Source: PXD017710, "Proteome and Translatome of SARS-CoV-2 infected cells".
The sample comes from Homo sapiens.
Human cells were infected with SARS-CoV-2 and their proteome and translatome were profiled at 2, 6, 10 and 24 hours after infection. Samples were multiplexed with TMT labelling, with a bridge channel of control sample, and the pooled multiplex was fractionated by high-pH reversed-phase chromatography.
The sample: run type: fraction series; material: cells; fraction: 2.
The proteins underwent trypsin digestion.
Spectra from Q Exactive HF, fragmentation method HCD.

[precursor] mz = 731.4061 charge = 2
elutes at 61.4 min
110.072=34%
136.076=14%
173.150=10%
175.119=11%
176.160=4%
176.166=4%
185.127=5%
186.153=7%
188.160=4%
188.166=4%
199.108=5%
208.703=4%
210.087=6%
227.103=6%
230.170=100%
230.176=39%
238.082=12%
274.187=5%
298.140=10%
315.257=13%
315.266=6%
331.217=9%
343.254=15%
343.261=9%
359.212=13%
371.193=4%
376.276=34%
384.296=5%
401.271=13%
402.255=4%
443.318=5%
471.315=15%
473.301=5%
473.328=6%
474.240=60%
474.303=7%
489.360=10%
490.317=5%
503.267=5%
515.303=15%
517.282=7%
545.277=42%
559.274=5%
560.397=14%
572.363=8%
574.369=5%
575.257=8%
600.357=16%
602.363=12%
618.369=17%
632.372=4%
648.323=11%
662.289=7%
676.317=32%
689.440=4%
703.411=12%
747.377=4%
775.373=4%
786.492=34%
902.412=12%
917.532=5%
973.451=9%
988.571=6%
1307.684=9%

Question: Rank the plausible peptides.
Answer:
#1 (tmt)-EDAMPEALK(tmt), probability 0.99

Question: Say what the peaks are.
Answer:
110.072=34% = ?
136.076=14% = ?
173.150=10% = ?
175.119=11% = ?
176.160=4% = ?
176.166=4% = ?
185.127=5% = ?
186.153=7% = ?
188.160=4% = ?
188.166=4% = ?
199.108=5% = ?
208.703=4% = ?
210.087=6% = ?
227.103=6% = ?
230.170=100% = cleaved tag
230.176=39% = ?
238.082=12% = ?
274.187=5% = ?
298.140=10% = internal-PEA
315.257=13% = ?
315.266=6% = ?
331.217=9% = a1
343.254=15% = ?
343.261=9% = ?
359.212=13% = b1
371.193=4% = ?
376.276=34% = y1
384.296=5% = ?
401.271=13% = ?
402.255=4% = ?
443.318=5% = ?
471.315=15% = ?
473.301=5% = ?
473.328=6% = ?
474.240=60% = b2
474.303=7% = ?
489.360=10% = y2
490.317=5% = ?
503.267=5% = ?
515.303=15% = ?
517.282=7% = a3
545.277=42% = b3
559.274=5% = ?
560.397=14% = y3
572.363=8% = ?
574.369=5% = ?
575.257=8% = ?
600.357=16% = ?
602.363=12% = ?
618.369=17% = ?
632.372=4% = ?
648.323=11% = a4
662.289=7% = ?
676.317=32% = b4
689.440=4% = y4
703.411=12% = ?
747.377=4% = ?
775.373=4% = ?
786.492=34% = y5
902.412=12% = b6
917.532=5% = y6
973.451=9% = b7
988.571=6% = y7
1307.684=9% = ?

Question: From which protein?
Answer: FERM, ARHGEF and pleckstrin domain-containing protein 1 (FARP1, Q9Y4F1), residues 573 to 581.